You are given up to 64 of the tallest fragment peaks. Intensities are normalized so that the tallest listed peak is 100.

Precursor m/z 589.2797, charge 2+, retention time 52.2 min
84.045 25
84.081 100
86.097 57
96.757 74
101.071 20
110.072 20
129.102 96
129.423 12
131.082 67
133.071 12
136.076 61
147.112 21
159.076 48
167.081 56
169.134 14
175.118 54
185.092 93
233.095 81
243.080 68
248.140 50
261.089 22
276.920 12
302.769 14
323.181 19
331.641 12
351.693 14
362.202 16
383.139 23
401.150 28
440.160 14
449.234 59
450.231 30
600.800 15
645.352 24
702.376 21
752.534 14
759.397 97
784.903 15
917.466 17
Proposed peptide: EMGTGGPVSGSAK, probability 99%
Modified residues: none
Formula: C47H80N14O19S
Monoisotopic mass: 1176.5445 Da
Mass error: +0.3 ppm
Backbone bonds with an ion: 7 of 12
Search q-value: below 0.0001
Precursor neutral mass: 1176.545 Da
Stretches of unproven order: E1-M2, G3-T4, P7-V8, G10-A12
Fragment annotation: 84.045 -> imm(E-H2O), 84.081 -> imm(K-NH3), 129.102 -> y1-H2O, 147.112 -> y1, 233.095 -> a2, 243.080 -> b2-H2O, 261.089 -> b2, 323.181 -> y7²⁺, 351.693 -> y8²⁺, 362.202 -> y4, 401.150 -> b4-H2O, 449.234 -> y5, 450.231 -> y11-H2O²⁺, 645.352 -> y7, 702.376 -> y8, 759.397 -> y9, 917.466 -> y11

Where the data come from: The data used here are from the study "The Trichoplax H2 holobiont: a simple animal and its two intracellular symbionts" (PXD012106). Origin (species): Trichoplax sp. H2. Metaproteomics of whole Trichoplax H2 animals hosting two intracellular bacterial symbionts. Pooled samples of 10 or 30 individuals were analysed to characterise symbiont physiology. No experimental contrast between conditions is designed. Sample conditions: material: whole animals. Peptides were generated by digestion with trypsin. Mass spectrometer Q Exactive, fragmentation HCD.